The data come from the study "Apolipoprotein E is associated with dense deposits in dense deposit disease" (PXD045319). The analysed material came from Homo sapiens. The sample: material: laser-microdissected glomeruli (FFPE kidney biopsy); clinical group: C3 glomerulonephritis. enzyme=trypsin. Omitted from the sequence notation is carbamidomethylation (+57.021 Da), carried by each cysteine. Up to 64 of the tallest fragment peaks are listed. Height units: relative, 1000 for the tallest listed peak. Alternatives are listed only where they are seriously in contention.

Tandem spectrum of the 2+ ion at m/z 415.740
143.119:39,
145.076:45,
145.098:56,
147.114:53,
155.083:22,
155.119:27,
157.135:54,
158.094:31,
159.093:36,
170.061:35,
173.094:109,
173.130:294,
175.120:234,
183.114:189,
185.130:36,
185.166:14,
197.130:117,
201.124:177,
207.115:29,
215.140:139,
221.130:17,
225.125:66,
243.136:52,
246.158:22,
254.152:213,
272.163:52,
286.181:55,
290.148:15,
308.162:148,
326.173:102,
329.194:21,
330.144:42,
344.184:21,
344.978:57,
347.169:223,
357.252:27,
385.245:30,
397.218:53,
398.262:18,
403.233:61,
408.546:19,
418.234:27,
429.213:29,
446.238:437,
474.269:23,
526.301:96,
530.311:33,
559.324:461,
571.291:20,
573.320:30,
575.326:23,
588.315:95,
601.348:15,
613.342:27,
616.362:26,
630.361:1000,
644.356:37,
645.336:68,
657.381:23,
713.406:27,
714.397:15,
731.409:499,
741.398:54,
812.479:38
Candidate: VTALVGDR, probability 0.99
Modified residues: none | Elemental formula: C35H63N11O12 | Cleavages seen: 7 of 7 | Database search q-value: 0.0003 | Taxon: Homo sapiens
Labelled peaks:
143.119:39 <none>,
145.076:45 <none>,
145.098:56 <int. TA-CO>,
147.114:53 <none>,
155.083:22 <int. TA-H2O>,
155.119:27 <none>,
157.135:54 <int. AL-CO>,
158.094:31 <y1-NH3>,
159.093:36 <none>,
170.061:35 <none>,
173.094:109 <int. TA>,
173.130:294 <a2>,
175.120:234 <y1>,
183.114:189 <b2-H2O>,
185.130:36 <int. AL>,
185.166:14 <none>,
197.130:117 <none>,
201.124:177 <b2>,
207.115:29 <none>,
215.140:139 <none>,
221.130:17 <none>,
225.125:66 <none>,
243.136:52 <none>,
246.158:22 <none>,
254.152:213 <b3-H2O>,
272.163:52 <b3>,
286.181:55 <none>,
290.148:15 <y2>,
308.162:148 <none>,
326.173:102 <none>,
329.194:21 <none>,
330.144:42 <y3-NH3>,
344.184:21 <none>,
344.978:57 <none>,
347.169:223 <y3>,
357.252:27 <a4>,
385.245:30 <b4>,
397.218:53 <none>,
398.262:18 <none>,
403.233:61 <none>,
408.546:19 <none>,
418.234:27 <none>,
429.213:29 <y4-NH3>,
446.238:437 <y4>,
474.269:23 <none>,
526.301:96 <none>,
530.311:33 <none>,
559.324:461 <y5>,
571.291:20 <none>,
573.320:30 <none>,
575.326:23 <none>,
588.315:95 <none>,
601.348:15 <none>,
613.342:27 <none>,
616.362:26 <none>,
630.361:1000 <y6>,
644.356:37 <none>,
645.336:68 <none>,
657.381:23 <none>,
713.406:27 <none>,
714.397:15 <none>,
731.409:499 <y7>,
741.398:54 <none>,
812.479:38 <none>